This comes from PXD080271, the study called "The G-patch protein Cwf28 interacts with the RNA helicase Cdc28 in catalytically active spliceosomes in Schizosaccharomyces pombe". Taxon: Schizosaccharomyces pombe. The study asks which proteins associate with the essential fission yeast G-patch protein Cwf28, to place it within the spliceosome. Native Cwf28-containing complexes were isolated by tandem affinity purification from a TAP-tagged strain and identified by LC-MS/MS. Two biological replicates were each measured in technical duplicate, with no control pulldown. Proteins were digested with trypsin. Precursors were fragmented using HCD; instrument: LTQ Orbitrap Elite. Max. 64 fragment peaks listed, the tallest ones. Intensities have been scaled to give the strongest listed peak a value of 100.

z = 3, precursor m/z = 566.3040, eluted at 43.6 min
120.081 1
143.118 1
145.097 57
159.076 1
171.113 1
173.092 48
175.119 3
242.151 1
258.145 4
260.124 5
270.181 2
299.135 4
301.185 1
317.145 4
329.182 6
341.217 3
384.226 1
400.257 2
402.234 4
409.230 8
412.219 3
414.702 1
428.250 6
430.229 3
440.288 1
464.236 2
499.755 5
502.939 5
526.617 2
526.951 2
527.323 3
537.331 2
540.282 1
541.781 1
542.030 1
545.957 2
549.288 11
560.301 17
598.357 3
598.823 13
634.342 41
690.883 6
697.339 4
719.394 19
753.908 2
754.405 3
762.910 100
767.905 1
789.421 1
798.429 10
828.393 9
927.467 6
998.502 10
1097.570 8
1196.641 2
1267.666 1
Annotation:
m/z 175.119: y1 +R
m/z 409.230: y3 +PH
m/z 828.393: y6 +MC(+57.02)K
m/z 414.702: y6++
m/z 927.467: y7 +V
m/z 464.236: y7++
m/z 998.502: y8 +A
m/z 499.755: y8++
m/z 1097.570: y9 +V
m/z 549.288: y9++
m/z 1196.641: y10 +V
m/z 598.823: y10++
m/z 1267.666: y11 +A
m/z 634.342: y11++
m/z 690.883: y12++ +I
m/z 719.394: y13++ +G
m/z 762.910: y14++ +S
m/z 798.429: y15++ +A
m/z 173.092: b2 +TA
m/z 260.124: b3 +S
m/z 317.145: b4 +G
m/z 430.229: b5 +I
m/z 753.908: y14-H2O++
m/z 789.421: y15-H2O++
m/z 299.135: b4-H2O
m/z 412.219: b5-H2O
m/z 145.097: a2
m/z 402.234: a5
m/z 560.301: p-H2O+++
m/z 143.118: internal-GI-CO
m/z 159.076: internal-AS
m/z 171.113: internal-GI
m/z 242.151: internal-GIA
m/z 258.145: internal-SGI
m/z 270.181: internal-AVV
m/z 329.182: internal-ASGI
m/z 341.217: internal-GIAV
m/z 754.405: y14-H2O++ isotope
Call: TASGIAVVAVMC(+57.02)KPHR
Assignment confidence: almost certain
Elemental formula: C72H125N23O20S2; Monoisotopic mass: 1695.8913 Da; Bond coverage: 12 of 15; Protein's organism: Schizosaccharomyces pombe; Neutral mass: 1695.890 Da; Order not shown by the fragments: M11-K13, P14-H15